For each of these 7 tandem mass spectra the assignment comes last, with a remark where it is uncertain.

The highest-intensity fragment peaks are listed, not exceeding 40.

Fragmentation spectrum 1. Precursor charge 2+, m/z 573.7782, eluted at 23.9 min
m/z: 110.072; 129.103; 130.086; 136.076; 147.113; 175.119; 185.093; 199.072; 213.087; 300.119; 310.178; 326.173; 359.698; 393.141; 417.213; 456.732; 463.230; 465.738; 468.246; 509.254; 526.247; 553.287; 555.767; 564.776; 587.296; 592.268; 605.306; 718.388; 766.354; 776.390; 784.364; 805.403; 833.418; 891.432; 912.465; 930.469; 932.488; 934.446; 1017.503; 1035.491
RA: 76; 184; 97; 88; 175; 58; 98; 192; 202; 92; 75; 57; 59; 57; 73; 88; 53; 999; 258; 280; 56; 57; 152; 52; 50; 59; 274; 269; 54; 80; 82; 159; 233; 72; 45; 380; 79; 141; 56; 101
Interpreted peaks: {"110.072": "imm. H", "129.103": "y1-H2O+", "130.086": "y1-NH3+", "136.076": "imm. Y", "147.113": "y1+", "185.093": "internal SP", "199.072": "b2-H2O+", "213.087": "internal PD", "300.119": "internal SPD", "310.178": "y2+", "326.173": "internal PDI", "359.698": "y6++", "417.213": "y7++", "456.732": "y8-H2O++", "463.230": "internal PDIH", "465.738": "y8++", "468.246": "y4+", "509.254": "y9++", "564.776": "p-H2O++", "587.296": "y5-H2O+", "605.306": "y5+", "718.388": "y6+", "833.418": "y7+", "912.465": "y8-H2O+", "930.469": "y8+", "1017.503": "y9+"}
Peptide matches:
#1 (ac)-SSPDIHGTYK - near certain, 99%
From protein: Pigment epithelium-derived factor (SERPINF1, P36955)
Protein positions: 114-123
Measured neutral mass: 1145.542 Da

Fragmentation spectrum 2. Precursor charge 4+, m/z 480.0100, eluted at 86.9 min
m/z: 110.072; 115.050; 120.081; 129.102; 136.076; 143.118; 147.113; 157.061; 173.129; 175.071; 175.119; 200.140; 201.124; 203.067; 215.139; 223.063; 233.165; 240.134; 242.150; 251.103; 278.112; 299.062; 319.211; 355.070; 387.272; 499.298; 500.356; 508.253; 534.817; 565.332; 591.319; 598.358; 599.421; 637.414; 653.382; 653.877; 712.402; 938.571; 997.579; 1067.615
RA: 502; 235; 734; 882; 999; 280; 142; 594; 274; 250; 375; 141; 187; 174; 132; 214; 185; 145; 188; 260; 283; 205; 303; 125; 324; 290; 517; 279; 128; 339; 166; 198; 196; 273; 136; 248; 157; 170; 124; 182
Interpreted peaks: {"110.072": "imm. H", "136.076": "imm. Y", "175.071": "a2+", "175.119": "y1+", "203.067": "b2+", "215.139": "internal TL", "242.150": "internal IQ", "278.112": "internal YN", "319.211": "y5++", "387.272": "y3+", "500.356": "y4+", "598.358": "y10++", "637.414": "y5+", "653.382": "y11-H2O++", "653.877": "y11-NH3++", "938.571": "y8+", "1067.615": "y9+"}
Peptide matches:
#1 SDYNIQKESTLHLVLR selected as M+1 - toss-up, 60%
#2 SDYN(deam)IQKESTLHLVLR - long shot, 20%
#3 SDYNIQ(deam)KESTLHLVLR - long shot, 10%
Measured neutral mass: 1916.011 Da (M+1 peak)

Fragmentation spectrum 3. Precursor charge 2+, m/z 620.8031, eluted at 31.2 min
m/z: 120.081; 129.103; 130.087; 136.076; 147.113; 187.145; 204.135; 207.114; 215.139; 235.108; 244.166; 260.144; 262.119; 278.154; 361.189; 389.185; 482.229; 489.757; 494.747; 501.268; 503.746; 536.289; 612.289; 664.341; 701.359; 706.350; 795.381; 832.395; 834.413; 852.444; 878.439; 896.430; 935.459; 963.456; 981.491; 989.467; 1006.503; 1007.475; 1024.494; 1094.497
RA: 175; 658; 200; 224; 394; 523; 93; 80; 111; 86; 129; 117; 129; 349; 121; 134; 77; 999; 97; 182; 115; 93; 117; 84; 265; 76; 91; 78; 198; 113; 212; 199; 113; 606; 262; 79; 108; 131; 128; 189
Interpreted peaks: {"136.076": "imm. Y", "260.144": "b2+", "361.189": "a3+", "389.185": "b3+", "612.289": "p-NH3++", "834.413": "y8-H2O+", "963.456": "y9-H2O+", "1094.497": "b10+"}
Peptide matches:
#1 MKETAEAYLGQ - toss-up, 40%
Measured neutral mass: 1239.592 Da

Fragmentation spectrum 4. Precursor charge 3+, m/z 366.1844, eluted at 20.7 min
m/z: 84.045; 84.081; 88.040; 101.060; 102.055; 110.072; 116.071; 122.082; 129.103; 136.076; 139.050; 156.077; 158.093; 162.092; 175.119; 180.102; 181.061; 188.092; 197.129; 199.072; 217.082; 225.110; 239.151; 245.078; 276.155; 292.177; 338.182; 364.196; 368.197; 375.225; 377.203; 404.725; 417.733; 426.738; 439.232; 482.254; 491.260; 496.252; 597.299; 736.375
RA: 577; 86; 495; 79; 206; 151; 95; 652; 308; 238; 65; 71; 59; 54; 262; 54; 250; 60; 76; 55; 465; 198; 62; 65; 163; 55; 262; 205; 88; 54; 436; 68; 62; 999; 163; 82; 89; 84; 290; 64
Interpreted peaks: {"84.045": "imm. E-H2O", "88.040": "a1+", "102.055": "imm. E", "136.076": "imm. Y", "158.093": "y1-NH3+", "175.119": "y1+", "217.082": "a2+", "245.078": "b2+", "338.182": "y2+", "368.197": "y6-H2O++", "377.203": "y6++", "417.733": "y7-H2O++", "426.738": "y7++", "439.232": "y3+", "482.254": "y8-H2O++", "491.260": "y8++", "496.252": "y4+", "597.299": "y5+", "736.375": "y6-NH3+"}
Peptide matches:
#1 DEVRTGTYR - near certain, 99%
Measured neutral mass: 1095.531 Da

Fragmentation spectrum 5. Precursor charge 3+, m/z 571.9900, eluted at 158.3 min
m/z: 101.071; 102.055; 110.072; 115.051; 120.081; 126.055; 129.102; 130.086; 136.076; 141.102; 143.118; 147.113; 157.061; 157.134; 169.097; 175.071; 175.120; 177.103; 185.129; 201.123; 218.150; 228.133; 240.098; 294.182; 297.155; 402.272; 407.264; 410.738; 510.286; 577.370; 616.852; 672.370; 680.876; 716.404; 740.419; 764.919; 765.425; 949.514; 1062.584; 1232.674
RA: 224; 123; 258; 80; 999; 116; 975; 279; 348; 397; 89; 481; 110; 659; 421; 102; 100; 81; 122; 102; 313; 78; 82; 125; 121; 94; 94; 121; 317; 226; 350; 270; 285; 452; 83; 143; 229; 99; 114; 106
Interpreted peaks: {"101.071": "imm. Q", "102.055": "imm. E", "120.081": "imm. F", "129.102": "y1-H2O+", "130.086": "y1-NH3+", "141.102": "internal PA-CO", "147.113": "y1+", "157.134": "a2+", "169.097": "internal PA", "185.129": "b2+", "201.123": "y2-NH3+", "218.150": "y2+", "297.155": "internal PAQ", "402.272": "y4+", "410.738": "y7++", "510.286": "y14+++", "616.852": "y11++", "672.370": "y12-NH3++", "680.876": "y12++", "716.404": "y13++", "764.919": "y14++", "765.425": "y14++ M+1", "949.514": "y8+", "1062.584": "y9+"}
Peptide matches:
#1 ALPAQGLIEFRDALAK selected as M+1 - likely, 80%
#2 ALPAQ(deam)GLIEFRDALAK - long shot, 10%
A deamidated peptide is hard to tell from a heavier isotope of the unmodified one.
Measured neutral mass: 1712.948 Da (M+1 peak)

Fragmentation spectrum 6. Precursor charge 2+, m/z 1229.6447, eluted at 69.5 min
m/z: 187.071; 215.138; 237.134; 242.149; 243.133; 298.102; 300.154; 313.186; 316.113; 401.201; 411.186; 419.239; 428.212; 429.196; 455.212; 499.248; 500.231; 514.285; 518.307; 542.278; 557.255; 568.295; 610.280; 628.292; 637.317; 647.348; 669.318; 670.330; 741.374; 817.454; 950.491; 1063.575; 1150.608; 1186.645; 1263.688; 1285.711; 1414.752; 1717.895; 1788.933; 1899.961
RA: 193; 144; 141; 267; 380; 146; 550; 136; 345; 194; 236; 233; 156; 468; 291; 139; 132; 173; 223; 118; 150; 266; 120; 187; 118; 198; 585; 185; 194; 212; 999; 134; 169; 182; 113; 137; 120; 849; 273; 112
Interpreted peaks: {"187.071": "internal EG", "215.138": "a2+", "237.134": "internal HV", "242.149": "internal LQ", "243.133": "b2+", "298.102": "internal EGE-H2O", "300.154": "b3+", "313.186": "internal LQA", "316.113": "internal EGE", "401.201": "a4+", "411.186": "b4-H2O+", "419.239": "internal PAIH", "428.212": "internal GELQ", "429.196": "b4+", "455.212": "internal PDLE", "514.285": "a5+", "518.307": "internal PAIHV", "542.278": "b5+", "568.295": "internal PDLEL", "647.348": "internal PAIHVE", "669.318": "y6+", "741.374": "b7+", "950.491": "y9+", "1063.575": "y10+", "1150.608": "y11+", "1263.688": "y12+", "1717.895": "y16+", "1788.933": "y17+", "1899.961": "y18-NH3+"}
Peptide matches:
#1 LEGELQAPDLELSLPAIHVEGLD - near certain, 99%
From protein: Neuroblast differentiation-associated protein AHNAK (AHNAK, Q09666)
Protein positions: 5113-5135
Measured neutral mass: 2457.275 Da

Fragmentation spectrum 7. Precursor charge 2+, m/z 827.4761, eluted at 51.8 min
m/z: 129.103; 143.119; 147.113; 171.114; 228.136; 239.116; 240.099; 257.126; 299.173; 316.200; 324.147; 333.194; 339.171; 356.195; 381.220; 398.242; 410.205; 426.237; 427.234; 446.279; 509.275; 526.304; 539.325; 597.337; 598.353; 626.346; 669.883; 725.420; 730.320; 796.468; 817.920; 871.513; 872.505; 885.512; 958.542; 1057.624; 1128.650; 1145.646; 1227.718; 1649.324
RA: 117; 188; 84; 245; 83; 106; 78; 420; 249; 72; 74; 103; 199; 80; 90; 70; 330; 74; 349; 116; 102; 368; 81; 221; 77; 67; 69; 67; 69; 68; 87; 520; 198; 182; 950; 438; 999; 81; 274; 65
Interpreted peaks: {"129.103": "y1-H2O+", "143.119": "a2+", "147.113": "y1+", "171.114": "b2+", "228.136": "internal VQ", "257.126": "internal QQ", "299.173": "b3+", "333.194": "y2+", "356.195": "internal VQQ", "398.242": "internal QVAV", "410.205": "b4-NH3+", "426.237": "internal PSGAL", "427.234": "b4+", "446.279": "y3+", "509.275": "b5-NH3+", "526.304": "b5+", "539.325": "internal PSGALL", "597.337": "b6+", "669.883": "y13-NH3++", "871.513": "y8+", "958.542": "y9+", "1128.650": "y11+", "1227.718": "y12+"}
Peptide matches:
#1 AVQQVAVSPSGALLWK - near certain, 99%
From protein: Tectonin beta-propeller repeat-containing protein 2 (TECPR2, O15040)
Protein positions: 850-865
Measured neutral mass: 1652.938 Da

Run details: Source organism: Homo sapiens. Ions fragmented via HCD.